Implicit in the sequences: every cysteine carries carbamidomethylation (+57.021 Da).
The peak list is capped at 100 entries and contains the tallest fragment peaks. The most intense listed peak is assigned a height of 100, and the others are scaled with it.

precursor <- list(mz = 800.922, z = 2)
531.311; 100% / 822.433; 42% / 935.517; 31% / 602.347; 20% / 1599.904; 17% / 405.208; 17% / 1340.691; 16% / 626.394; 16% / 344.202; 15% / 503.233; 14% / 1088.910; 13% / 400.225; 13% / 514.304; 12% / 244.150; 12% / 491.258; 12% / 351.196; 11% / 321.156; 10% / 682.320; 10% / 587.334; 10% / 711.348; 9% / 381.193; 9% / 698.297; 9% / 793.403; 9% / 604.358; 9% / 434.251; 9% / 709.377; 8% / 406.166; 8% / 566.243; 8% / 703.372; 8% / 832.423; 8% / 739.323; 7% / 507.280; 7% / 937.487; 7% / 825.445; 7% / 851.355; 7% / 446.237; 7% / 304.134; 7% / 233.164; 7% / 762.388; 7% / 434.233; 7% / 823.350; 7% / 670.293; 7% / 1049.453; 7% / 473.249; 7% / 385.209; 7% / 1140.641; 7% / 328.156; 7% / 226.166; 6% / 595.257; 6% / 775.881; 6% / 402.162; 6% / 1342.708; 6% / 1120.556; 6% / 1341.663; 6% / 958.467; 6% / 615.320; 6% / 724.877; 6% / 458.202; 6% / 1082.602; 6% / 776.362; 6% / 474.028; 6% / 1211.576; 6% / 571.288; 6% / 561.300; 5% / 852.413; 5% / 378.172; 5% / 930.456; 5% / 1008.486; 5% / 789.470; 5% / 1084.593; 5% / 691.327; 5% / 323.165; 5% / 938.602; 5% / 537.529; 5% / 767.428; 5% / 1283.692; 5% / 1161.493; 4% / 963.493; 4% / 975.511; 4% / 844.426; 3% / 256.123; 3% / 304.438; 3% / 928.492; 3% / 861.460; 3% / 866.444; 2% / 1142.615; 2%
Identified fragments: 531.311 is y5, 602.347 is y6, 822.433 is y8, 935.517 is y9, 1082.602 is y10, 1340.691 is y14, 405.208 is b4, 561.300 is y11-18^2+, 233.164 is a2, 385.209 is internal-PSLS
ID: FLGSGGFIGYAPSLSK (very likely)
PTMs: none
Formula: C76H113N17O21
Theoretical neutral mass: 1599.8297 Da
Matched intensity: 31%
Backbone bonds with an ion: 7 of 15
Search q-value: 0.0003

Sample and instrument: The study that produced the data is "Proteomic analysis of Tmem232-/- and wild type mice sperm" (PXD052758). Origin (species): Mus musculus. The sample: material: sperm from caudal epididymis; time: 8 weeks old; multiplexed genotypes: Tmem232 knockout and wild type. Cleavage enzyme: trypsin. The measurements were made on timsTOF Pro. The software merged each recognised isotope cluster into one peak at charge 1.